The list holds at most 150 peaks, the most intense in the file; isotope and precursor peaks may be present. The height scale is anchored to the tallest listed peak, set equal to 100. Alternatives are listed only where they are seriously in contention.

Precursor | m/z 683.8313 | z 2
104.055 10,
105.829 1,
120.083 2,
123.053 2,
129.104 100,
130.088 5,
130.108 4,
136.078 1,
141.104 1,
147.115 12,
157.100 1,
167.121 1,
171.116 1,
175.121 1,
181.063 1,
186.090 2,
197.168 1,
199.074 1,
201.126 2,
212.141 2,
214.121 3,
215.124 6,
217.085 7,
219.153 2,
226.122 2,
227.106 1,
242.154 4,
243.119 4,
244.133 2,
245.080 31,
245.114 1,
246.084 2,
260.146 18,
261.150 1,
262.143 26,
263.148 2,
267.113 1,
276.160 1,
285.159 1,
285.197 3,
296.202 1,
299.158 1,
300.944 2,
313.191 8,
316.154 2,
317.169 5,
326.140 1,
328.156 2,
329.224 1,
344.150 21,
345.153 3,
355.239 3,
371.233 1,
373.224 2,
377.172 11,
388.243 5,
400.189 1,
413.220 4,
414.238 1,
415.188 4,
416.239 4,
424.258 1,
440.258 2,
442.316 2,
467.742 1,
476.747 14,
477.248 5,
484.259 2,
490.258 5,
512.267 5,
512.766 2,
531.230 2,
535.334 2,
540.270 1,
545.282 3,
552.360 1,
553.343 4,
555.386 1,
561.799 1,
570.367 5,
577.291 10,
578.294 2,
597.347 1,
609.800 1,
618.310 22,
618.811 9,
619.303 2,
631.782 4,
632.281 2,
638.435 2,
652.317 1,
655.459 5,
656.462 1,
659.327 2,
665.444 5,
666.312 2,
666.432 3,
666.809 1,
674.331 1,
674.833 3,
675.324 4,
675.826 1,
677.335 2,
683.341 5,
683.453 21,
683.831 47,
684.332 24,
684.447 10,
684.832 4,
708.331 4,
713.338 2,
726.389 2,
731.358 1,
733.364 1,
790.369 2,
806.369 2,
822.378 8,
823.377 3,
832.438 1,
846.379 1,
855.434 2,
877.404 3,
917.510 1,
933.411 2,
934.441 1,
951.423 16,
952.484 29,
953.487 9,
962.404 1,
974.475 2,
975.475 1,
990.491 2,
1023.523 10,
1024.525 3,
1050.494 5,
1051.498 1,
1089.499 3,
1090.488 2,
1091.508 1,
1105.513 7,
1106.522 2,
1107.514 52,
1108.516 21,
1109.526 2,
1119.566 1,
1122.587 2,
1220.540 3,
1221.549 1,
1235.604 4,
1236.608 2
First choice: MKGVENMSIDDK
ID confidence: confident
Modifications: none | Precursor error: +15.5 ppm | Intensity explained: 60% | Cleavages seen: 11 of 11 | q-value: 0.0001 | Species: Brochothrix thermosphacta | Neutral mass: 1365.648 Da
Peak annotations:
104.06  imm(M)
129.10  y1-H2O
130.09  y1-NH3
130.11  y1-H2O isotope
147.12  y1
157.10  int(GV)
201.13  int(SI)
243.12  b2-NH3
244.13  y2-H2O
245.11  y2-NH3
260.15  b2
261.15  b2 isotope
262.14  y2
263.15  y2 isotope
285.20  int(KGV)
299.16  b3-H2O
316.15  int(SID)
317.17  b3
377.17  y3
388.24  a4
400.19  int(GVEN)
414.24  int(KGVE)
416.24  b4
490.26  y4
545.28  b5
577.29  y5
578.29  y5 isotope
609.80  y11-NH3++
618.31  y11++
618.81  y11++ isotope
659.33  b6
683.83  precursor++
684.33  precursor++ isotope
684.83  precursor++ 2nd isotope
708.33  y6
790.37  b7
822.38  y7
823.38  y7 isotope
877.40  b8
933.41  y8-H2O
951.42  y8
990.49  b9
1050.49  y9
1051.50  y9 isotope
1089.50  y10-H2O
1090.49  y10-NH3
1105.51  b10
1106.52  b10 isotope
1107.51  y10
1108.52  y10 isotope
1109.53  y10 2nd isotope
1220.54  b11
1221.55  b11 isotope
1235.60  y11
1236.61  y11 isotope
Further peaks fit a co-eluting peptide: DEVAPEELAHEK (2+, m/z 683.84): b2 245.08, y2 276.16, b3 344.15, y3 413.22, b4 415.19, y4 484.26, y5 597.35, y6 726.39, y7 855.43, y8 952.48, y9 1023.52, b10 1091.51, y10 1122.59

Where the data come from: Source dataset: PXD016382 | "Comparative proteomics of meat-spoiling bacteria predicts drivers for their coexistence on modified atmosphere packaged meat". Conditions of this sample: material: bacterial cells; medium: meat simulation medium; time: exponential growth phase. Cleaved with trypsin. How were the spectra acquired? On Q Exactive HF-X, using HCD.